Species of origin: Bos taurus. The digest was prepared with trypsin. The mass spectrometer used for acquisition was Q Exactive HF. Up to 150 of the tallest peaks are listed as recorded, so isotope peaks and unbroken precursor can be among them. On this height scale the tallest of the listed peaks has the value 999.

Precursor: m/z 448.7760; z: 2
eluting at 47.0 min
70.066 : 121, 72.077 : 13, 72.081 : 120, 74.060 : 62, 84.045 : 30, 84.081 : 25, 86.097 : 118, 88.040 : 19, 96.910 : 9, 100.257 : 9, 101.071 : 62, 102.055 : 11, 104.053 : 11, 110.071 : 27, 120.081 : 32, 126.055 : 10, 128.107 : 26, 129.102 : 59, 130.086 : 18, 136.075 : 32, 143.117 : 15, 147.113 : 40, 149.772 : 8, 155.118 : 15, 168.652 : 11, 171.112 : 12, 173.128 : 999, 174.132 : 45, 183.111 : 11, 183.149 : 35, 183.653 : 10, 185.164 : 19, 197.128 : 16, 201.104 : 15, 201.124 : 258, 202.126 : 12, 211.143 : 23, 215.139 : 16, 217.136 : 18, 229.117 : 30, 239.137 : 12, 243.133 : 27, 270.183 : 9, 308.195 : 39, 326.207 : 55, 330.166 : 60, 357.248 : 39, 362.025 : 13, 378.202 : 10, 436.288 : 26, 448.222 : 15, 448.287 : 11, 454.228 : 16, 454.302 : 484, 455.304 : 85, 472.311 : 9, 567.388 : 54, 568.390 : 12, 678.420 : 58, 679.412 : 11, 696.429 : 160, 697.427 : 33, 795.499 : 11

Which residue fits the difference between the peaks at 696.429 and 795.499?
Gap of 99.070 observed, consistent with residue mass 99.068 for valine (V).

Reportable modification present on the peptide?
No modifications to list.

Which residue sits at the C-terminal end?
K (lysine).

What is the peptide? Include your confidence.
TVELPPLK
Estimated confidence: confident

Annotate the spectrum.
ion	m/z
immonium P	70.066
immonium V	72.081
a1	74.060
immonium E-18	84.045
immonium K-17	84.081
immonium L/I	86.097
immonium E	102.055
y1-18	129.102
y1-17	130.086
y1	147.113
a2	173.128
a2 13C	174.132
b2-18	183.111
internal-LP-28	183.149
b2	201.124
b2 13C	202.126
internal-LP	211.143
internal-EL-28	215.139
internal-VE	229.117
internal-EL	243.133
internal-LPP	308.195
b3	330.166
y3	357.248
y4	454.302
y4 13C	455.304
y5	567.388
y5 13C	568.390
y6-18	678.420
y6	696.429
y6 13C	697.427
y7	795.499

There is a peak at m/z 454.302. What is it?
m/z 454.302: y4, the last 4 residues (PPLK), charge 1+.

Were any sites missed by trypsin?
No.

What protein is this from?
Prostaglandin reductase 1 (PTGR1, Q3SZJ4), residues 26 to 33.